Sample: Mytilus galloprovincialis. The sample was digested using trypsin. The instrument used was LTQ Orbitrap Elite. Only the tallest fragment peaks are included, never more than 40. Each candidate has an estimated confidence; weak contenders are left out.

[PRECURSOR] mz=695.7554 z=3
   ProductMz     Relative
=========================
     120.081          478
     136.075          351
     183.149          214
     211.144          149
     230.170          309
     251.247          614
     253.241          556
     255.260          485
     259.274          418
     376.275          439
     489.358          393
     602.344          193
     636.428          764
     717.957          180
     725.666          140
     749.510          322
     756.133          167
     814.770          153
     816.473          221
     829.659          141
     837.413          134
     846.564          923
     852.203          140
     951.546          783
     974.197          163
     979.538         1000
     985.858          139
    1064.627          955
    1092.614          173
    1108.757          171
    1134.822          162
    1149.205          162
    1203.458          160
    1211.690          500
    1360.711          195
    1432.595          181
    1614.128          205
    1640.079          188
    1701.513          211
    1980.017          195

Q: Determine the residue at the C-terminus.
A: Lysine, written K.

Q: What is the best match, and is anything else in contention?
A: (tmt)-RTDLTYIFPLFLK(tmt)
Conf.: 99%
Also possible: none close

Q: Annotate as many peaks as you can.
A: F immonium = 120.08, Y immonium = 136.08, tag ion = 230.17, y1 = 376.28, y2 = 489.36, b3 = 602.34, y3 = 636.43, y4 = 749.51, b5 = 816.47, y5 = 846.56, a6 = 951.55, b6 = 979.54, a7 = 1064.63, b7 = 1092.61

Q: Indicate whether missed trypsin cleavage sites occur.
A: Missed cleavages: 1; C-terminal to R1.

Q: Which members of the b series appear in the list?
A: b3, b5, b6 and b7.

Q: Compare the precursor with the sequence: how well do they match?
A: Theoretical m/z = 695.7553, thus error = +0.2 ppm.